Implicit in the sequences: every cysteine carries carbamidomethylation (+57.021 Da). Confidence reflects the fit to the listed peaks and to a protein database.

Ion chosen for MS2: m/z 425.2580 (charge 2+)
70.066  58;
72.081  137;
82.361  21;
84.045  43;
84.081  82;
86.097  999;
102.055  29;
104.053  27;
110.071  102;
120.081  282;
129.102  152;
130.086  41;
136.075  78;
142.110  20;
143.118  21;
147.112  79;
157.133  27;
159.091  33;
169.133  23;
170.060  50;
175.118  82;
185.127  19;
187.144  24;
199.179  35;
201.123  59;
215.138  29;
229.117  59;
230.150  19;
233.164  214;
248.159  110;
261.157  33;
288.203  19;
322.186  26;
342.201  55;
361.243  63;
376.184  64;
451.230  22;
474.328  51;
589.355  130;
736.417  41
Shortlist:
1. LFDILTK (45%)
2. LFDLLTK (45%)
The I/L forms fit the peaks equally well.
Observed mass: 848.501 Da
Peak identities (top candidate):
70.066  58 "?";
72.081  137 "?";
82.361  21 "?";
84.045  43 "?";
84.081  82 "immonium K-NH3";
86.097  999 "immonium L/I";
102.055  29 "?";
104.053  27 "?";
110.071  102 "?";
120.081  282 "immonium F";
129.102  152 "y1-H2O";
130.086  41 "y1-NH3";
136.075  78 "?";
142.110  20 "?";
143.118  21 "?";
147.112  79 "y1";
157.133  27 "?";
159.091  33 "?";
169.133  23 "?";
170.060  50 "?";
175.118  82 "?";
185.127  19 "?";
187.144  24 "int LT-CO";
199.179  35 "?";
201.123  59 "int DI-CO";
215.138  29 "int LT";
229.117  59 "int DI";
230.150  19 "y2-H2O";
233.164  214 "a2";
248.159  110 "y2";
261.157  33 "b2";
288.203  19 "?";
322.186  26 "?";
342.201  55 "int DIL";
361.243  63 "y3";
376.184  64 "b3";
451.230  22 "?";
474.328  51 "y4";
589.355  130 "y5";
736.417  41 "y6"

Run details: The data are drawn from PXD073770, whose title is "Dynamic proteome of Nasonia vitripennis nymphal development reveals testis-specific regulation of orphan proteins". Sample: Nasonia vitripennis. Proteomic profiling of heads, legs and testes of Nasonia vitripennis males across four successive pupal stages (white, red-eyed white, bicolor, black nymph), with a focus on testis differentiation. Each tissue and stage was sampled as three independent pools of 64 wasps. Protein digestion was performed with trypsin. Note that the instrument was Q Exactive HF.